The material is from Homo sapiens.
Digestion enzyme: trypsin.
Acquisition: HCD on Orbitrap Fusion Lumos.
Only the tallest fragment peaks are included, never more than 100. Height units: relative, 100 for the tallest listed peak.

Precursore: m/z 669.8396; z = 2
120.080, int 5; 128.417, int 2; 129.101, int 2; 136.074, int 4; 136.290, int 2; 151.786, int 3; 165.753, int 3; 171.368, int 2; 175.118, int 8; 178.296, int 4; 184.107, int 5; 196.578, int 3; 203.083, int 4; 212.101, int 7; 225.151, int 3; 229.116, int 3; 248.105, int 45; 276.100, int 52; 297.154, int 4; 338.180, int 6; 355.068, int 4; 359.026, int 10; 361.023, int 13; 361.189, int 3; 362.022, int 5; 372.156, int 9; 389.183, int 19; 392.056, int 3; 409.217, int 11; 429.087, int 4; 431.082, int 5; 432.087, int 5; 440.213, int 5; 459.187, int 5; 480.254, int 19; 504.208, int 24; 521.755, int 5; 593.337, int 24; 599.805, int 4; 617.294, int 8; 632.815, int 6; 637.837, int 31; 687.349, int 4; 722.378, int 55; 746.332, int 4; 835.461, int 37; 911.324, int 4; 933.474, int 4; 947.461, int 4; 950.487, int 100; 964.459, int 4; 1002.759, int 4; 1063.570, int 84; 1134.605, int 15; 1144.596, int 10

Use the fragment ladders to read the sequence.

The precursor at m/z 669.8396 with charge 2+ has a neutral mass of 1337.665 Da.

y series, C-terminal end first, starting from the mass of water plus a proton (19.018):
y1 175.118: +156.100 = R
y2 338.180: +163.062 = Y
y3 409.217: +71.037 = A
y4 480.254: +71.037 = A
y5 593.337: +113.083 = L/I
y6 722.378: +129.041 = E
y7 835.461: +113.083 = L/I
y8 950.487: +115.026 = D
y9 1063.570: +113.083 = L/I
y10 1134.605: +71.035 = A
The gap from the last y ion to the whole peptide (MH+) is 204.07, which corresponds to a gap that could be G + M(+15.99)

b ions in order from the N-terminus, measured from a proton (1.007):
b2 276.100: +275.093 = a gap that could be M(+15.99) + Q
b3 389.183: +113.083 = L/I
b4 504.208: +115.025 = D
b5 617.294: +113.086 = L/I
b6 746.332: +129.038 = E

The steps fix {204.07}ALDLELAAYR, where a mass stands for residues that they leave open. L = Leu or Ile.

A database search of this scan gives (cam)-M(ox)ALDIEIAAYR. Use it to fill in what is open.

- (cam)-M(ox): calculated 204.057, observed 204.07
The whole peptide comes to 1337.665 Da, against 1337.665 measured.

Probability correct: 0.90
Peak labels: 175.12 y1; 338.18 y2; 409.22 y3; 480.25 y4; 593.34 y5; 722.38 y6; 835.46 y7; 950.49 y8; 1063.57 y9; 1134.61 y10; 276.10 b2; 389.18 b3; 504.21 b4; 617.29 b5; 746.33 b6; 212.10 b2-CH4SO; 440.21 b4-CH4SO; 248.11 a2; 361.19 a3; 637.84 precursor-CH4SO++; 229.12 internal-LD; 136.07 imm. Y